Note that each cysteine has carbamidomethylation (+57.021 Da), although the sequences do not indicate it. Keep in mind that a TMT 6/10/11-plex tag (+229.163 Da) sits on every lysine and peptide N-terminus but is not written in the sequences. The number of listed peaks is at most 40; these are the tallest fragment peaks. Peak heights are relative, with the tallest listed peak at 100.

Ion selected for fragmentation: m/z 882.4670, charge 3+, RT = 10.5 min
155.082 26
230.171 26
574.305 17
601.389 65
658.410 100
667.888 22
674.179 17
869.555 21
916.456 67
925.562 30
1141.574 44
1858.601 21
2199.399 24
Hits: {"GETGPSGTPGAP(ox)GPP(ox)GAAGPIGPAGK": "35%"}
Neutral mass: 2644.379 Da
Labelled peaks:
- 155.082: int. GP
- 230.171: whole tag
- 574.305: b4
- 601.389: y4
- 658.410: y5
- 667.888: y13^2+
- 916.456: b8
- 925.562: y8
- 1141.574: b11

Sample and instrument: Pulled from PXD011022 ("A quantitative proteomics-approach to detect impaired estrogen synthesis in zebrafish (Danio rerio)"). Sample organism: Danio rerio. Sample details: material: testis; time: 21 days exposure. enzyme=trypsin. The instrument in this experiment was Q Exactive.